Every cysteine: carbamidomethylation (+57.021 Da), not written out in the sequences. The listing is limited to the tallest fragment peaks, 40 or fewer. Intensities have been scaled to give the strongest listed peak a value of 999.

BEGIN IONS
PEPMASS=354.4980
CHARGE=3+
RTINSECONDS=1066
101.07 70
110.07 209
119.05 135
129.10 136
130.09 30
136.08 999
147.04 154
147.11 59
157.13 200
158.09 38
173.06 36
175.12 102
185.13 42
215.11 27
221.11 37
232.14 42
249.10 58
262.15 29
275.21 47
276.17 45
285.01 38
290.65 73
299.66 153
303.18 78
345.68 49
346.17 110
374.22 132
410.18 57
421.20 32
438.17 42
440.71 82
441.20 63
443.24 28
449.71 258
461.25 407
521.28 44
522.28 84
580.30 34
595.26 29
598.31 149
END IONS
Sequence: YGDQHSAAGR
Confidence in the match: 0.99
PTMs: none; Calculated monoisotopic mass: 1060.4686 Da; Explained intensity: 69%; Source protein: Protein furry homolog-like (FRYL, O94915); Protein positions: 2309-2318; Protein's organism: Homo sapiens; Stretches of unproven order: D3-Q4
Interpreted peaks:
ion	m/z
Imm-Q	101.07
Imm-H	110.07
Imm-Y	136.08
y1-NH3+	158.09
internal-GD	173.06
y1+	175.12
y2-NH3+	215.11
y2+	232.14
y6-H2O++	290.65
y6++	299.66
y3+	303.18
y4+	374.22
y8++	421.20
internal-GDQH	438.17
y9-H2O++	440.71
y9-NH3++	441.20
y5-H2O+	443.24
y9++	449.71
y5+	461.25
y6-H2O+	580.30
y6+	598.31

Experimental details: organism=Homo sapiens. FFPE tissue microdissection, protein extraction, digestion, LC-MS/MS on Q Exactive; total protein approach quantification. Sample details: material: colorectal tissue, microdissected cells (FFPE); clinical group: adenoma. Proteins were cut into peptides with trypsin. Fragmentation technique: HCD.